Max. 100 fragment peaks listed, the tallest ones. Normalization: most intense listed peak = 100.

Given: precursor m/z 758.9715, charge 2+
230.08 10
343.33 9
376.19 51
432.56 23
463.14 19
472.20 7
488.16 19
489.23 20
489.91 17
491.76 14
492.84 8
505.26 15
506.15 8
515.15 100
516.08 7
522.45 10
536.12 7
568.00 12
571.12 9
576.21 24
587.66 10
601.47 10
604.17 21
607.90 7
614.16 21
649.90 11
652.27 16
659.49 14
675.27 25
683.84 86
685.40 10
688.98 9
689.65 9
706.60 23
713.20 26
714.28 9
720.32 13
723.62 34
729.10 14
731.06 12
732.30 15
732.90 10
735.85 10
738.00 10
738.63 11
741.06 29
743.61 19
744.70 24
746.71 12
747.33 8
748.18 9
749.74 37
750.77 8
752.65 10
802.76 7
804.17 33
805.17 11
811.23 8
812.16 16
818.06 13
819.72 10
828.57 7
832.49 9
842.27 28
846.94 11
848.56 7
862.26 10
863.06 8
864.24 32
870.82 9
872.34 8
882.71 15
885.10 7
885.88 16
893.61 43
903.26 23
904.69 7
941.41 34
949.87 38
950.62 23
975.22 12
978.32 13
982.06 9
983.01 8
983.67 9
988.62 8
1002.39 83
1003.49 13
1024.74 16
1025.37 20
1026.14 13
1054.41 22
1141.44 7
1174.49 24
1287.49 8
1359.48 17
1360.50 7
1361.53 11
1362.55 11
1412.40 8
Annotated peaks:
* 376.19 = y1
* 463.14 = y2
* 576.21 = y3
* 675.27 = y4
* 804.17 = y5
* 903.26 = y6
* 1002.39 = y7
* 1174.49 = y9
* 587.66 = y9 2+
* 515.15 = b3
* 614.16 = b4
* 713.20 = b5
* 842.27 = b6
* 941.41 = b7
* 1054.41 = b8
* 1141.44 = b9
* 749.74 = precursor-H2O 2+
* 516.08 = b3 iso1
* 714.28 = b5 iso1
* 805.17 = y5 iso1
* 1003.49 = y7 iso1
Leading candidate: [TMT6plex]-LGDVVEVLSK[TMT6plex]
Certainty: near certain, 99%
Could also be: none close
Chemical formula: C63[13C]8H123N13[15N]2O20; Monoisotopic mass: 1515.9278 Da; Precursor mass error: +0.4 ppm; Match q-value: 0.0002; Species: Mus musculus

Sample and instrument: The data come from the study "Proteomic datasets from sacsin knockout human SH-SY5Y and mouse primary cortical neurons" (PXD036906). organism=Mus musculus. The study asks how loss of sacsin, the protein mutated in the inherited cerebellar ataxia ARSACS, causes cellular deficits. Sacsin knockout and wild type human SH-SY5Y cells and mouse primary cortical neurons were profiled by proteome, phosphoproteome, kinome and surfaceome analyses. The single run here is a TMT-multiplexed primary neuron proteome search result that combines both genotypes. The digesting enzyme was trypsin. Dissociation method: CID. Fragments were measured at unit resolution, so match them within 0.5 m/z.